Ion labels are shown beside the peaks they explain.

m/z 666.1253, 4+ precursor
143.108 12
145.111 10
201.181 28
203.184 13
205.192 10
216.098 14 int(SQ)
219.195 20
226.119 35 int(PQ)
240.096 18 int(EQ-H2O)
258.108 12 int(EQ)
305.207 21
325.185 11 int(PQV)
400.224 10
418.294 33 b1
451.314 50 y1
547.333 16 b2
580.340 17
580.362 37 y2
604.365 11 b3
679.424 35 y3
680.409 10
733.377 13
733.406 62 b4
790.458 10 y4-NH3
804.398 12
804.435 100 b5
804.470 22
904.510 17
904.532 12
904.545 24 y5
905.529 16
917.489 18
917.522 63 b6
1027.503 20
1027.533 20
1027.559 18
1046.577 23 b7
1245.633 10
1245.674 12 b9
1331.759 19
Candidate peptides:
- [iTRAQ8plex]-LEGEALEQAIISQAPQVEK[iTRAQ8plex]: 99%
Mods: an iTRAQ 8-plex tag on the N-terminus and an iTRAQ 8-plex tag on K19; Formula: C103[13C]14H197N29[15N]2O38; Precursor error: -4.7 ppm; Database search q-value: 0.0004; From protein: Tyrosine-protein kinase (ZAP70, A0ABI7XBD1); Neutral mass: 2660.472 Da; Order not shown by the fragments: Q8-A9, I10-A14, P15-Q16

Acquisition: Sample source (organism): Felis catus. Conditions of this sample: time: 7 days post-infection. The protease here was trypsin. The spectra were recorded on TripleTOF 5600.